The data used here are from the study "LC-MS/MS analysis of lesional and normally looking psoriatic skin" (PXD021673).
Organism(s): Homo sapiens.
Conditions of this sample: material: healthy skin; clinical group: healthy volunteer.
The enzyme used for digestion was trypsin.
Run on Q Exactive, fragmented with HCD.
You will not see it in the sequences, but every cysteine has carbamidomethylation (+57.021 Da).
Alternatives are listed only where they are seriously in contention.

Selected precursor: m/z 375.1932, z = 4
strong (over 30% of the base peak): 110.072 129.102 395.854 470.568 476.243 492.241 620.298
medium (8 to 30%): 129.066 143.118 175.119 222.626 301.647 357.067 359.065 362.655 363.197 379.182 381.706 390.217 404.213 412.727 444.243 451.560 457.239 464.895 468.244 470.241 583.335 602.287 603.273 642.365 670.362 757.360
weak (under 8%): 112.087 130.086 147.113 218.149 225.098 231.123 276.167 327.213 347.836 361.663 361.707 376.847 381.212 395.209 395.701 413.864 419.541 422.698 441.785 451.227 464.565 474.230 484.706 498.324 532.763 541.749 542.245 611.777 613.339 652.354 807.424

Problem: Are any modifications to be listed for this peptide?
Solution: No, there is none to report.

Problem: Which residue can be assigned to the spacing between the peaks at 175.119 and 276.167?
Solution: Spacing 101.048 -> threonine (T), residue mass 101.048.

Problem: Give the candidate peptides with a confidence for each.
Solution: AGLRQQSHQESTR
Estimated confidence: 99%

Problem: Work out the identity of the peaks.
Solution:
175.12  y1
276.17  y2
363.20  y3
492.24  y4
620.30  y5
757.36  y6
379.18  y6²⁺
422.70  y7²⁺
419.54  y10³⁺
457.24  y11³⁺
476.24  y12³⁺
129.07  b2
474.23  y4-H2O
602.29  y5-H2O
603.27  y5-NH3
301.65  y5-H2O²⁺
541.75  y9-H2O²⁺
542.25  y9-NH3²⁺
225.10  SH internal
327.21  GLR internal
110.07  imm H
112.09  imm R-NH3

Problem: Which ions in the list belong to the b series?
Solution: b2.

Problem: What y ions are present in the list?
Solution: y1, y2, y3, y4, y5, y6, y7, y10, y11 and y12.

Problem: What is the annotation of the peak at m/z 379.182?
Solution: Assignment for m/z 379.182: y6²⁺, i.e. the last 6 residues (HQESTR), charge 2+.